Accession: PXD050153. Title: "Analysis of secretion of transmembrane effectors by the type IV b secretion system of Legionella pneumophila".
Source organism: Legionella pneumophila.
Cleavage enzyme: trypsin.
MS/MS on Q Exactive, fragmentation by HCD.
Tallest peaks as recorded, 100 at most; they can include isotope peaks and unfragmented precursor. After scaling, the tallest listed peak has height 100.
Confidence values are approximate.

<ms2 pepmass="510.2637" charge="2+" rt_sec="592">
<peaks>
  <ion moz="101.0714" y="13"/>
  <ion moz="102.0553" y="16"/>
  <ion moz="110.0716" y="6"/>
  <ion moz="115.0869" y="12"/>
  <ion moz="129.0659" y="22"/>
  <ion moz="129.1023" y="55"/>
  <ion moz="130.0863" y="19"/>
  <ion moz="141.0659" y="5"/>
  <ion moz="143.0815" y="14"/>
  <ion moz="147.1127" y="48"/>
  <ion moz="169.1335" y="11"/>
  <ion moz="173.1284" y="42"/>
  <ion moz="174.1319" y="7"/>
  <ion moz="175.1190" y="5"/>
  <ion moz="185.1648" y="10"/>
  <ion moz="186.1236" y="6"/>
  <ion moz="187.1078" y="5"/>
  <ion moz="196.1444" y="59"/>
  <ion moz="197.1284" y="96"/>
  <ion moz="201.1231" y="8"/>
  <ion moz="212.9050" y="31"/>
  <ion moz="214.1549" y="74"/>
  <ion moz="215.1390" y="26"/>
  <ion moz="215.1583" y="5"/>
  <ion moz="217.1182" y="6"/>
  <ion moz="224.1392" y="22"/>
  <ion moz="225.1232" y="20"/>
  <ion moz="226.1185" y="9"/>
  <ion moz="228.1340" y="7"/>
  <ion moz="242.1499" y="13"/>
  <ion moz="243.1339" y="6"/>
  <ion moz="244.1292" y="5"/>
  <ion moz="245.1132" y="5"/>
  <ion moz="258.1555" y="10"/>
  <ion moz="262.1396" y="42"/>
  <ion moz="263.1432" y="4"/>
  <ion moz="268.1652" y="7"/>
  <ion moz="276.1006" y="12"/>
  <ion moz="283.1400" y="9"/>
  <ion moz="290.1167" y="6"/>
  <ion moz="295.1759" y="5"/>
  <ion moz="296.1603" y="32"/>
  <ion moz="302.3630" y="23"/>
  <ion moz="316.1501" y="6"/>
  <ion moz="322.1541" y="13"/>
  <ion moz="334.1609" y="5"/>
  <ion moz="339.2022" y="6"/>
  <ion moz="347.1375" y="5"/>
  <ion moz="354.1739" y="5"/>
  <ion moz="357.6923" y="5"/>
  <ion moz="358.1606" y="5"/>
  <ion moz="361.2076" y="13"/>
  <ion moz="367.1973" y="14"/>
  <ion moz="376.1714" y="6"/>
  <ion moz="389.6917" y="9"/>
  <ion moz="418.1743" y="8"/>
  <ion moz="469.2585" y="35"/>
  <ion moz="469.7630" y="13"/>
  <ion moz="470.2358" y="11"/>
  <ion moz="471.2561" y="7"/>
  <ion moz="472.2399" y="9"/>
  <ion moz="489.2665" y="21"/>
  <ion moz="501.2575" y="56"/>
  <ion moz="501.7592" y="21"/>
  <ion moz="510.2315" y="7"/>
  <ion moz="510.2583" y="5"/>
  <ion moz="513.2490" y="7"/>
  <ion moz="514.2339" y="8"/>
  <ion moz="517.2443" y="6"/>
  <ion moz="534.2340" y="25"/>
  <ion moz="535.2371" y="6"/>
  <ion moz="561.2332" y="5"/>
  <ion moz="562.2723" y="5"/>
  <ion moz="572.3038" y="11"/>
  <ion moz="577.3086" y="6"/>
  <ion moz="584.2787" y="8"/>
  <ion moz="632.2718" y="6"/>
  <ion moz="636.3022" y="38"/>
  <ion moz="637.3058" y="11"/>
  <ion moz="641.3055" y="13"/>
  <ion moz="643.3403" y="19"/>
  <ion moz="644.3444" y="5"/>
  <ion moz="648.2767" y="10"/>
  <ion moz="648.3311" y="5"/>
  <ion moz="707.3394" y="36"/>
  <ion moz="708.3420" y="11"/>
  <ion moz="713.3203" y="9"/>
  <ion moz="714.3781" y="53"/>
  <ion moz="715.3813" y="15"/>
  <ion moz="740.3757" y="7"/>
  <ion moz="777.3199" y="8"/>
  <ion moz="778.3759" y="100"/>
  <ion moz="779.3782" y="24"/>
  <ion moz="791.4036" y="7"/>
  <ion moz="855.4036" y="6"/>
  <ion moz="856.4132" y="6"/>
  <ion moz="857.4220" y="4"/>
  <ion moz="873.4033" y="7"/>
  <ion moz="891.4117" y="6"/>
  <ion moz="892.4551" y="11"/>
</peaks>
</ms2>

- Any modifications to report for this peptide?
  Yes; oxidation on M5.

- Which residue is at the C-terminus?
  Lysine, K.

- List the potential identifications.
  QIAAM(+15.99)QVDK (0.99)

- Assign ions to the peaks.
  101.0714 [a1], 115.0869 [AA-CO internal], 129.1023 [y1-H2O], 130.0863 [y1-NH3], 143.0815 [AA internal], 147.1127 [y1], 214.1549 [a2], 215.1583 [a2 iso1], 224.1392 [b2-H2O], 225.1232 [b2-NH3], 228.1340 [QV internal], 242.1499 [b2], 244.1292 [y2-H2O], 245.1132 [y2-NH3], 262.1396 [y2], 263.1432 [y2 iso1], 276.1006 [M(+15.99)Q internal], 290.1167 [AAM(+15.99) internal], 295.1759 [b3-H2O], 296.1603 [b3-NH3], 347.1375 [AM(+15.99)Q internal], 354.1739 [y6 2+], 357.6923 [y7-CH4SO 2+], 361.2076 [y3], 367.1973 [b4-NH3], 389.6917 [y7 2+], 418.1743 [AAM(+15.99)Q internal], 471.2561 [y4-H2O], 472.2399 [y4-NH3], 489.2665 [y4], 501.2575 [prec-H2O 2+], 501.7592 [prec-H2O 2+ iso1], 513.2490 [b5-H2O], 514.2339 [b5-NH3], 572.3038 [y5-CH4SO], 636.3022 [y5], 637.3058 [y5 iso1], 641.3055 [b6-H2O], 643.3403 [y6-CH4SO], 644.3444 [y6-CH4SO iso1], 707.3394 [y6], 708.3420 [y6 iso1], 714.3781 [y7-CH4SO], 715.3813 [y7-CH4SO iso1], 740.3757 [b7-H2O], 778.3759 [y7], 779.3782 [y7 iso1], 855.4036 [b8-H2O], 856.4132 [b8-H2O iso1], 857.4220 [b8-H2O iso2]

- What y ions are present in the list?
  y1, y2, y3, y4, y5, y6 and y7.

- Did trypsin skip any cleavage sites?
  None were missed.